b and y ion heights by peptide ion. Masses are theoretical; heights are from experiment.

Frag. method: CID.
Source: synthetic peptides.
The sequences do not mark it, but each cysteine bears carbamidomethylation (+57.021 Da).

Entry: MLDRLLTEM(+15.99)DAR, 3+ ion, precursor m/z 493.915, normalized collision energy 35
175.119;20 y1, 245.132;60 b2, 246.156;150 y2, 315.176;10 b5++, 319.134;20 y5++
360.159;20 b3, 361.183;50 y3, 369.658;100 y6++, 371.718;70 b6++, 422.241;40 b7++
426.200;10 y7++, 482.742;80 y8++, 486.763;20 b8++, 508.218;90 y4, 516.260;10 b4
560.280;40 b9++, 617.794;110 b10++, 618.306;1000 y10++, 629.344;50 b5, 637.261;60 y5
653.312;10 b11++, 674.848;440 y11++, 738.309;140 y6, 742.428;90 b6, 843.476;30 b7

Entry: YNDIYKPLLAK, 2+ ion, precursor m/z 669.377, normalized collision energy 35
218.150;60 y2, 278.114;140 b2, 331.234;60 y3, 393.140;610 b3, 416.768;50 y7++
444.318;20 y4, 473.310;60 y8++, 504.263;20 b8++, 506.225;140 b4, 530.824;310 y9++
541.371;560 y5, 587.845;270 y10++, 596.324;10 b10++, 797.383;30 b6, 832.529;1000 y7
894.436;20 b7, 945.613;270 y8, 1007.520;70 b8, 1060.640;300 y9, 1120.604;190 b9
1174.683;40 y10, 1191.641;190 b10

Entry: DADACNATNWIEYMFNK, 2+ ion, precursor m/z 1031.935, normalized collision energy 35
302.098;20 b3, 373.135;50 b4, 408.224;280 y3, 533.166;80 b5, 539.265;580 y4
647.209;60 b6, 702.328;720 y5, 718.246;250 b7, 819.294;140 b8, 831.371;1000 y6
845.871;210 y13++, 881.390;250 y14++, 933.337;150 b9, 938.903;130 y15++, 944.455;420 y7
974.422;30 y16++, 1119.416;260 b10, 1130.534;410 y8, 1232.500;350 b11, 1244.577;520 y9
1345.625;720 y10, 1361.543;300 b12, 1416.662;300 y11, 1524.606;370 b13, 1530.705;290 y12
1655.646;320 b14, 1690.735;120 y13, 1761.772;10 y14, 1802.715;130 b15, 1916.758;60 b16

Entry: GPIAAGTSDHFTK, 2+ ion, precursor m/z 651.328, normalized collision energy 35
248.160;59 y2, 268.166;118 b3, 339.203;147 b4, 367.677;29 y6++, 395.229;88 y3
410.240;265 b5, 446.712;88 y8++, 467.261;118 b6, 482.230;88 y9++, 517.749;353 y10++
527.751;59 b11++, 532.288;265 y4, 568.309;88 b7, 574.291;118 y11++, 578.275;177 b12++
622.817;471 y12++, 734.347;265 y6, 770.368;147 b9, 835.394;294 y7, 892.416;1000 y8
907.427;147 b10, 963.453;676 y9, 1034.490;441 y10, 1054.495;147 b11, 1147.574;59 y11
1155.543;177 b12